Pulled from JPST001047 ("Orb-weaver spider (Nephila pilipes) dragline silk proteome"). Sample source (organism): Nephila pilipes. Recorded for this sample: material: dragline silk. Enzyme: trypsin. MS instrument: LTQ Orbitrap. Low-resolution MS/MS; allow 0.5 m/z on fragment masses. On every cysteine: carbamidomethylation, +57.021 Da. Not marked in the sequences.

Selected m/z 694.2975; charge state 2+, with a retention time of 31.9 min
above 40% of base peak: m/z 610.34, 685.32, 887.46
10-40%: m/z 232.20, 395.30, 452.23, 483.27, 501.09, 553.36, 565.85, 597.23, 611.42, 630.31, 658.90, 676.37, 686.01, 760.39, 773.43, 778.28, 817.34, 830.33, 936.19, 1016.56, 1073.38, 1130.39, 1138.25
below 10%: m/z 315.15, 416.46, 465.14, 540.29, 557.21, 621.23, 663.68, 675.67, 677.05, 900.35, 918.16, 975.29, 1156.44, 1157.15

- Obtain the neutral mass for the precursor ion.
  Neutral mass = 2 × (m/z − 1.00728) = 1386.580 Da.

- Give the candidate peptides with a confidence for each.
  AGEGGEGGYGTGYGR (firm)

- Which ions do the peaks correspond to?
  y2 = 232.20, y3 = 395.30, y4 = 452.23, y5 = 553.36, y6 = 610.34, y7 = 773.43, y8 = 830.33, y9 = 887.46, y10 = 1016.56, y11 = 1073.38, y12 = 1130.39, y12++ = 565.85, y13++ = 630.31, y14++ = 658.90, b4 = 315.15, b6 = 501.09, b9 = 778.28, b11 = 936.19, b13 = 1156.44, y13-H2O++ = 621.23, b6-H2O = 483.27, b7-H2O = 540.29, b8-H2O = 597.23, b9-H2O = 760.39, b10-H2O = 817.34, b12-H2O = 975.29, prec-H2O++ = 685.32, y6 isotope = 611.42

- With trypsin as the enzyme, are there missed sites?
  No, none.